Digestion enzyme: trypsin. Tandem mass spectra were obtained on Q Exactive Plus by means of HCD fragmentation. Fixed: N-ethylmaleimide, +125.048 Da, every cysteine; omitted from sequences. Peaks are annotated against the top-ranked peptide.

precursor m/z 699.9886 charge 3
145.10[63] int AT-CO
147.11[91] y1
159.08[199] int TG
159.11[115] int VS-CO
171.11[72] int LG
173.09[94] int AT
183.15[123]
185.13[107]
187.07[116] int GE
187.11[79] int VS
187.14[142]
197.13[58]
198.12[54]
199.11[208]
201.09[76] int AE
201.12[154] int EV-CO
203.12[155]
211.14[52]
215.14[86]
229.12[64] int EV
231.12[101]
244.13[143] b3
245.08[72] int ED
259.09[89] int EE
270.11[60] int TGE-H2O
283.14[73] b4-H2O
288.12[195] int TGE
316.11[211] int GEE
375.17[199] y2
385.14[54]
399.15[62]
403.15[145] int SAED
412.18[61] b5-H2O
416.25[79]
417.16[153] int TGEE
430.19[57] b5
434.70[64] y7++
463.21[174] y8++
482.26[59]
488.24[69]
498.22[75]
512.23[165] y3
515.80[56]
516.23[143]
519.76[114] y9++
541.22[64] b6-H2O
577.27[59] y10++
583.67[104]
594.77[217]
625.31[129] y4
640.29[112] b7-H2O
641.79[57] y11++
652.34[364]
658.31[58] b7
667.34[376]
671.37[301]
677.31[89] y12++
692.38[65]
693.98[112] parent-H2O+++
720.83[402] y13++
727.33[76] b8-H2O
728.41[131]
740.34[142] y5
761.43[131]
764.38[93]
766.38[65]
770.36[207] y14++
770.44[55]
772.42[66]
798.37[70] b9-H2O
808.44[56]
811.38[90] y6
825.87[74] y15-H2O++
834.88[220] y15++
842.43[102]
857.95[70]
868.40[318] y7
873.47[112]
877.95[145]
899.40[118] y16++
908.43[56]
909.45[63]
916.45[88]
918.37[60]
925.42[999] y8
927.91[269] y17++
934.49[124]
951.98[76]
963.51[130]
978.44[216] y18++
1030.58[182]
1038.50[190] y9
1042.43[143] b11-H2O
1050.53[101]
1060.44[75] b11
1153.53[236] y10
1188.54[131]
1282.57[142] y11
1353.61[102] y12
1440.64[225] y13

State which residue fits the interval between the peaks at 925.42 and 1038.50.
The residue matching the gap of 113.08 is leucine or isoleucine (L/I), residue mass 113.08.

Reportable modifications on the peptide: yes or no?
Modifications to report: none.

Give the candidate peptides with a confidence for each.
AATGEEVSAEDLGGADLHCK
Probability correct: 99%
Competing matches: -

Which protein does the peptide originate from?
Probable methylcrotonoyl-CoA carboxylase beta chain, mitochondrial (Mccc2, Q9V9A7), residues 248 to 267.

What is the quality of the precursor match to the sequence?
Referenced to the computed m/z of 699.9846, the error is +5.7 ppm.

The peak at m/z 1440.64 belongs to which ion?
The ion y13 gives the peak at m/z 1440.64; it corresponds to the last 13 residues (SAEDLGGADLHCK), charge 1+.